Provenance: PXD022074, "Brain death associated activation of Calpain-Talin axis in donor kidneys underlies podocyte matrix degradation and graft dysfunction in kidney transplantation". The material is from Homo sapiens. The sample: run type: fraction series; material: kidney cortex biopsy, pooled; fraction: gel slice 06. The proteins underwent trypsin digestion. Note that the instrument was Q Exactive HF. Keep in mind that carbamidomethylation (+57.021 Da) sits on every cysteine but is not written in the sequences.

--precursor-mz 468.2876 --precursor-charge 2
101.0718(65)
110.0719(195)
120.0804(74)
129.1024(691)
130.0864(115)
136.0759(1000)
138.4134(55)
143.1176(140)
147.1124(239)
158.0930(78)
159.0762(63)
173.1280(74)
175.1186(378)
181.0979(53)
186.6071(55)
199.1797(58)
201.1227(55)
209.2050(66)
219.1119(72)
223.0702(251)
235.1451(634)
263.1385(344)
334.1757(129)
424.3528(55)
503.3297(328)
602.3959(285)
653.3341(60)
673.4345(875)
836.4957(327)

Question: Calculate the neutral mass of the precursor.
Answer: 934.561 Da [(m/z − 1.00728) × 2].

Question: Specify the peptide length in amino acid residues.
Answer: It has 8 residues.

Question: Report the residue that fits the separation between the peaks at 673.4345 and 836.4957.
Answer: Delta = 163.0612; match: tyrosine (Y) (residue mass 163.0633).

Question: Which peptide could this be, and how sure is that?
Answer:
  VYAVLSKR (99%)

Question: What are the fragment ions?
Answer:
immonium Y: 136.08
y1-17: 158.09
int. LS-28: 173.13
y1: 175.12
int. LS: 201.12
a2: 235.15
b2: 263.14
b3: 334.18
y4: 503.33
y5: 602.40
y6: 673.43
y7: 836.50

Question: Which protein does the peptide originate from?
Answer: Elongation factor-like GTPase 1 (EFL1, Q7Z2Z2), residues 999 to 1006.

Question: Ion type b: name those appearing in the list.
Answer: b2 and b3.